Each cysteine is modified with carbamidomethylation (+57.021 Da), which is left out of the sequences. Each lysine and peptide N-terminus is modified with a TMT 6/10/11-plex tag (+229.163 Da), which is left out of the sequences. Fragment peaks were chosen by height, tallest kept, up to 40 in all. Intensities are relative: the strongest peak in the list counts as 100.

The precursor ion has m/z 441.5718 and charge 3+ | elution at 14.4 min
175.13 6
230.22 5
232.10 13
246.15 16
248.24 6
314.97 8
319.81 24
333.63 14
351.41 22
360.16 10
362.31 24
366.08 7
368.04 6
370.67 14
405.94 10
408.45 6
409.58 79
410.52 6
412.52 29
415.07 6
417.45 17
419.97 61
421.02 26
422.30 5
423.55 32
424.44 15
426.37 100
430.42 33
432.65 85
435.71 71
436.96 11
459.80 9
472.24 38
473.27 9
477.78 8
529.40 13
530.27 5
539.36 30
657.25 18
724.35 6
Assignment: ELGHGQPEAR - confident, 99%
PTMs: only the fixed ones | Formula: C53[13C]4H92N17[15N]O18 | Intensity explained: 38% | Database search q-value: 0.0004 | From protein: Histone deacetylase 7 (HDAC7, Q8WUI4) | Location: 428-437 | Organism: Homo sapiens | Measured neutral mass: 1321.694 Da
Assignments: y1 at 175.13 | y2 at 246.15 | b4++ at 333.63 | b5++ at 362.31 | b6-H2O++ or y8-H2O++ at 417.45 | y8++ or b6++ at 426.37 | precursor-H2O+++ at 435.71 | y4 or b2 at 472.24 | b3 at 529.40 | b8++ at 539.36 | y6 at 657.25

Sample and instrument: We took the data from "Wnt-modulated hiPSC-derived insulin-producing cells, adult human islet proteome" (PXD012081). The sample comes from Homo sapiens. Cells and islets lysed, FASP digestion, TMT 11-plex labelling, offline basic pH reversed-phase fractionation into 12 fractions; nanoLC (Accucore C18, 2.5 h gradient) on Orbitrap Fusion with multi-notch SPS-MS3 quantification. Experimental condition: run type: fraction series; material: hiPSC-derived pancreatic endocrine cells and adult pancreatic islets (mixed in TMT pool); extract: basic pH reversed-phase peptide fraction. Proteins were proteolysed with trypsin. Spectra were acquired by CID fragmentation; the instrument was Orbitrap Fusion. Fragment m/z values are accurate only to about 0.5.